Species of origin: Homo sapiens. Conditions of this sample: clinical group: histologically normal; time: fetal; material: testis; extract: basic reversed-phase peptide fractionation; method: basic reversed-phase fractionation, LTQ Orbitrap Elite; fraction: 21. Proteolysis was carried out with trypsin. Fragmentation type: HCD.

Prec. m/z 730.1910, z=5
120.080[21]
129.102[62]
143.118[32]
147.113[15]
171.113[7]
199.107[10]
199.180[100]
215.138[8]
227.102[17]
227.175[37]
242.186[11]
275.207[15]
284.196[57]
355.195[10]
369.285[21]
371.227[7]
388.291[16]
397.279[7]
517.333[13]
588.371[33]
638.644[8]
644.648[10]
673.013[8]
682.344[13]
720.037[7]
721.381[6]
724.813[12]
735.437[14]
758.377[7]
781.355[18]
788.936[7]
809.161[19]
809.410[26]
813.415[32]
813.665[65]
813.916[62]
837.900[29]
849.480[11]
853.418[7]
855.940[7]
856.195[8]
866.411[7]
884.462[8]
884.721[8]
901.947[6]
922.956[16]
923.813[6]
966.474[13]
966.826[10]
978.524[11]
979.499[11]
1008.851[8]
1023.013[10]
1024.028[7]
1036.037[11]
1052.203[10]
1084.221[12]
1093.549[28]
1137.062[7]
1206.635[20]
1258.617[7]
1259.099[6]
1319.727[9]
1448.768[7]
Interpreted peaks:
- 147.113: y1
- 275.207: y2
- 388.291: y3
- 517.333: y4
- 588.371: y5
- 735.437: y6
- 849.480: y7
- 978.524: y8
- 1093.549: y9
- 1206.635: y10
- 1319.727: y11
- 1448.768: y12
- 788.936: y13²⁺
- 1008.851: y25³⁺
- 1084.221: y27³⁺
- 227.175: b2
- 284.196: b3
- 397.279: b4
- 922.956: b16²⁺
- 979.499: b17²⁺
- 1036.037: b18²⁺
- 129.102: y1-H2O
- 199.180: a2
- 369.285: a4
- 143.118: int IG-CO
- 171.113: int IG
- 199.107: int PE-CO
- 227.102: int PE
- 242.186: int IK
- 355.195: int PEK
- 371.227: int IKE
- 120.080: immonium F
Proposed peptide: LIGIPEKESYENRAEDIIKEIIDENFAELKK, probability 0.99
Theoretical neutral mass: 3645.9142 Da
Intensity explained: 59%
From protein: LINE-1 type transposase domain-containing protein 1 (L1TD1, Q5T7N2)
Residues: 704-734
Protein's organism: Homo sapiens
Precursor neutral mass: 3645.919 Da
Order not shown by the fragments: P5-E6, K7-D16